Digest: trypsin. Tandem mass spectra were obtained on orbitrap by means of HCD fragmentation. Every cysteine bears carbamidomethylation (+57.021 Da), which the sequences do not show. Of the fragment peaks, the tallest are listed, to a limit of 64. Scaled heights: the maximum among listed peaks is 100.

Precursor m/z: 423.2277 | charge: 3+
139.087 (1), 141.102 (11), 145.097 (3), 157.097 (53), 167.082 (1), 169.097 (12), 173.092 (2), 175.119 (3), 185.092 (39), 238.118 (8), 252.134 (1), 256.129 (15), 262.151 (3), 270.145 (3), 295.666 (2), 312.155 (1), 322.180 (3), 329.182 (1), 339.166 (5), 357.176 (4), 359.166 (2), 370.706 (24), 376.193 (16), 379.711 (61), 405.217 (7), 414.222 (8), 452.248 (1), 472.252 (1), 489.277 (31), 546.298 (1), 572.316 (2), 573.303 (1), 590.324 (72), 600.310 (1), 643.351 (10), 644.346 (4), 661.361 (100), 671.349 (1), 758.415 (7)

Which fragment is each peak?
| m/z | ion |
|---|---|
| 145.097 | internal AT-CO |
| 173.092 | internal AT |
| 175.119 | y1 |
| 262.151 | y2 |
| 295.666 | y5++ |
| 322.180 | y6-H2O++ |
| 329.182 | internal TVQ |
| 472.252 | y4-NH3 |
| 489.277 | y4 |
| 572.316 | y5-H2O |
| 573.303 | y5-NH3 |
| 590.324 | y5 |
| 643.351 | y6-H2O |
| 661.361 | y6 |

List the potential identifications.
ESYVKATVQSR (confidence 0.98)

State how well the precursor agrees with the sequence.
By calculation the m/z is 423.2262, which means an error of +3.5 ppm.

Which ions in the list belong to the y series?
y1, y2, y4, y5 and y6.

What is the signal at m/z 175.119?
Ion y1 is the peak at m/z 175.119: the last residue (R), charge 1+.

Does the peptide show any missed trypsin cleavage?
1 skipped, after K5.